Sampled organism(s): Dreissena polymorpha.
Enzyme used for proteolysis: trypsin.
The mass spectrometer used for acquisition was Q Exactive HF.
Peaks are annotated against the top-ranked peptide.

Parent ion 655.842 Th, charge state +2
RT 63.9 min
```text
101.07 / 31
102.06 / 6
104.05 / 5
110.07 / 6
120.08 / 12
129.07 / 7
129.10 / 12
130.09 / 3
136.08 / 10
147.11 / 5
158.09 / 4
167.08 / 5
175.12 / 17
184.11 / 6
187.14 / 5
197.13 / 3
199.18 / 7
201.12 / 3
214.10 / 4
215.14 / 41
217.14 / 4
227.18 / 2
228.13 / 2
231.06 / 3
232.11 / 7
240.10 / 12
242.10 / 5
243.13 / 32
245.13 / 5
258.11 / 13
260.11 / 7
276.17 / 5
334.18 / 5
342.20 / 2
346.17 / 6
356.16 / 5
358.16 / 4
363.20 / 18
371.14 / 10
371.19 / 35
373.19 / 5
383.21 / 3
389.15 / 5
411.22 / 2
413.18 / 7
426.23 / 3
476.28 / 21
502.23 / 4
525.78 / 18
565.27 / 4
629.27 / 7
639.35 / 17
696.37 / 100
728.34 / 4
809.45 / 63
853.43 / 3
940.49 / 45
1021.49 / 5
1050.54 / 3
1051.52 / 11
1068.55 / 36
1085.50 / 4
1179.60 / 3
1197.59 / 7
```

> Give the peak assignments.
y1 +R = 175.12; y2 +T = 276.17; y3 +S = 363.20; y4 +L = 476.28; y5 +Y = 639.35; y6 +G = 696.37; y7 +L = 809.45; y8 +M = 940.49; y9 +Q = 1068.55; y10 +E = 1197.59; b2 +IE = 243.13; b3 +Q = 371.19; b4 +M = 502.23; y1-NH3 = 158.09; y3-NH3 = 346.17; y9-H2O = 1050.54; y9-NH3 = 1051.52; y9-H2O²⁺ = 525.78; a2 = 215.14; int. LS = 201.12; int. ML-CO = 217.14; int. QM-CO = 232.11; int. EQ-H2O = 240.10; int. ML = 245.13; int. EQ = 258.11; int. QM = 260.11; int. LGY = 334.18; int. EQM-H2O = 371.14; int. QML = 373.19; int. EQM = 389.15; imm Q = 101.07; imm E = 102.06; imm M = 104.05; imm Y = 136.08

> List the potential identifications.
IEQMLGYLSTR (high, 99%)

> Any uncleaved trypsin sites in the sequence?
None.

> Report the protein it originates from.
NTR domain-containing protein (DPMN_172131, A0A9D4E2J1), residues 1130 to 1140.

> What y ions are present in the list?
y1, y2, y3, y4, y5, y6, y7, y8, y9 and y10.